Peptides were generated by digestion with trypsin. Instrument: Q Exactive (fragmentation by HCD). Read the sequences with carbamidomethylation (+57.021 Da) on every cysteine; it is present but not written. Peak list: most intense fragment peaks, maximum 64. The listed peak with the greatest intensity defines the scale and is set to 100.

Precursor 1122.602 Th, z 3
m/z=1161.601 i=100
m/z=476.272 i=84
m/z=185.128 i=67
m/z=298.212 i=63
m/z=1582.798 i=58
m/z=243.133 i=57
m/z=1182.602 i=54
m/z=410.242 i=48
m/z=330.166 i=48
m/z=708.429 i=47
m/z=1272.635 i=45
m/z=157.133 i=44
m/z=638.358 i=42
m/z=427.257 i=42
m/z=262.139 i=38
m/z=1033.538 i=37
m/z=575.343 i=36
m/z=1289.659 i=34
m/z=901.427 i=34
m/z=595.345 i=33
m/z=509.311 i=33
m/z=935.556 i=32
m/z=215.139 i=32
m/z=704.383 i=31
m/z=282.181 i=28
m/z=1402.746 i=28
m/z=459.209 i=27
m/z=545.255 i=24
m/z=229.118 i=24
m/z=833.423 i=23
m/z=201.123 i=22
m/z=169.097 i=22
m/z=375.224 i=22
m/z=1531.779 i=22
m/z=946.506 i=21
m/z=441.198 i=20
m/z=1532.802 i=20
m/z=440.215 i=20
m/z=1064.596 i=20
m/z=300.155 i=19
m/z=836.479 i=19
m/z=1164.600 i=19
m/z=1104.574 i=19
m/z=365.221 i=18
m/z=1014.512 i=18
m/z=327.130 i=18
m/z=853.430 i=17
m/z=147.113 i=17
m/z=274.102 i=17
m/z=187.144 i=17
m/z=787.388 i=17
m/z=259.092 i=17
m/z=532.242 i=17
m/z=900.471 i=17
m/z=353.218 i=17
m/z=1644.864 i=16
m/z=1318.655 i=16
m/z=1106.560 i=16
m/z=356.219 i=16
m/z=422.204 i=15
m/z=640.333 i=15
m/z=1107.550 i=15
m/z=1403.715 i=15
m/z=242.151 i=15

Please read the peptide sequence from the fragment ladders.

Precursor: m/z 1122.602; charge: 3+; neutral mass: 3364.784 Da.

The y ladder begins at 19.018 (water plus a proton) and is read from the C-terminus:
y1 147.113: +128.095 = K
y2 262.139: +115.026 = D
y3 375.224: +113.085 = L/I
y4 476.272: +101.048 = T
y5 575.343: +99.071 = V
y6 704.383: +129.040 = E
y7 833.423: +129.040 = E
y8 946.506: +113.083 = L/I
y9 1033.538: +87.032 = S
y10 1104.574: +71.036 = A
y11 1161.601: +57.027 = G
y12 1289.659: +128.058 = Q
y13 1402.746: +113.087 = L/I
y14 1531.779: +129.033 = E
y15 1644.864: +113.085 = L/I
End of the y ladder to MH+: 1720.93 = a gap (residues unknown)

b ladder, read from the N-terminal end, beginning with a proton (1.007):
b2 185.128: +184.121 = a gap consistent with A + L/I
b3 298.212: +113.084 = L/I
b4 427.257: +129.045 = E
b6 595.345: +168.088 = a gap consistent with A + P
b7 708.429: +113.084 = L/I
b8 836.479: +128.050 = Q
b9 935.556: +99.077 = V
b10 1064.596: +129.040 = E

From b 1064.596, y 1644.864 and the neutral mass: 657.34 = a gap (residues unknown)

The steps fix [184.121]LE[168.088]LQVE[657.34]LELQGASLEEVTLDK, where a mass stands for residues that they leave open. L stands for leucine or isoleucine, which have the same mass.

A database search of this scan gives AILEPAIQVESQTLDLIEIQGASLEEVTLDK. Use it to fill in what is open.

184.121 Da is AI, whose residues add up to 184.121.
168.088 Da is PA, whose residues add up to 168.090.
657.34 Da is SQTLDL, whose residues add up to 657.333.
The peptide's calculated mass is 3364.786 Da.

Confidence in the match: 99%
Fragment annotation:
ion	m/z
y1	147.113
a2	157.133
internal PA	169.097
b2	185.128
internal TL-28	187.144
internal SL	201.123
internal TL	215.139
internal VE	229.118
internal IQ	242.151
internal LE	243.133
internal EE	259.092
y2	262.139
internal PAI	282.181
b3	298.212
internal TLD	330.166
internal ILE	356.219
y3	375.224
internal PAIQ	410.242
b4	427.257
internal SLEE	459.209
y4	476.272
internal PAIQV	509.311
y5	575.343
b6	595.345
y6	704.383
b7	708.429
y7	833.423
b8	836.479
b9	935.556
y8	946.506
y9	1033.538
b10	1064.596
y10	1104.574
y11	1161.601
y12-17	1272.635
y12	1289.659
y13	1402.746
y14	1531.779
y15	1644.864